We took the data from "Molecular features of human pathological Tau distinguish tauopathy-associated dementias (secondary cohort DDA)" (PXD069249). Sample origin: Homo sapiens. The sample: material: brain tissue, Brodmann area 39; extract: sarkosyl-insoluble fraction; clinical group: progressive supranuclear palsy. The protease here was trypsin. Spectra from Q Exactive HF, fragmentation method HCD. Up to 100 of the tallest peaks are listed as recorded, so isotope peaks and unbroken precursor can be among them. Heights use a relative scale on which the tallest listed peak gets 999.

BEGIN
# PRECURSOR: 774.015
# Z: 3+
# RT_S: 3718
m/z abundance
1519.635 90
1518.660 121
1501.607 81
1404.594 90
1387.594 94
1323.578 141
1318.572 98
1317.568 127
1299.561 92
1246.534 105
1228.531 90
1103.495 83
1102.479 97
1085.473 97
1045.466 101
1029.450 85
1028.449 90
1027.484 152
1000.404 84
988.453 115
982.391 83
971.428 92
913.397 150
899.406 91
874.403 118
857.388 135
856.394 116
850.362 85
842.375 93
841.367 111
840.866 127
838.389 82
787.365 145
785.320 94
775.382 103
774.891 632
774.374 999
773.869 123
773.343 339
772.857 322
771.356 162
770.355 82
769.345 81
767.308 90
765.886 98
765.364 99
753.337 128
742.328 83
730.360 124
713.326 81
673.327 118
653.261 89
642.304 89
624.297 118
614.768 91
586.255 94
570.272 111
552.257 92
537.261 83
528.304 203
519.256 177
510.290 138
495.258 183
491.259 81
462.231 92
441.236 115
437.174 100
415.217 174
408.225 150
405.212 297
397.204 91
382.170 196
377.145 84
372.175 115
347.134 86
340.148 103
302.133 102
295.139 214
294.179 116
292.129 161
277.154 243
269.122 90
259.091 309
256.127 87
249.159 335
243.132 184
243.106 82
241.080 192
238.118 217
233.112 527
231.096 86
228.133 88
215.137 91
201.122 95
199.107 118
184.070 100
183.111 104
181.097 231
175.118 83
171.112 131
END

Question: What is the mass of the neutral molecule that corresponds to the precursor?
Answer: By the relation M = (m/z − 1.00728) × 3, M is 2319.023 Da.

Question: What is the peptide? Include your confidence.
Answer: LYQGGPGGGSGGGGSGASGGPTIEEVD (confidence 99%)

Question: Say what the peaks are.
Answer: y2 233.112; a2 249.159; b3 405.212; b2 277.154; internal GPT-H2O 238.118; b5 519.256; b11-H2O 913.397; b9 787.365; b10-NH3 857.388; b17 1317.568; b8 730.360; b20 1518.660; b10 874.403; b7 673.327; b10-H2O 856.394; internal IEE 372.175; b12 988.453; internal PTIEE 570.272; b16 1246.534; b13 1045.466; b17 isotope 1318.572; b14-NH3 1085.473; b14 1102.479; b18-NH3 1387.594; b4 462.231; b12-NH3 971.428; b17-H2O 1299.561; b13-NH3 1028.449; b18 1404.594; internal GGPG 269.122; b16-H2O 1228.531; internal GPT 256.127; b13-NH3 isotope 1029.450; b9-NH3 770.355; internal QGG 243.106; b8-NH3 713.326; a5 491.259; b20-NH3 1501.607; b9-H2O 769.345

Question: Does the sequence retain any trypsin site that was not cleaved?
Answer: No.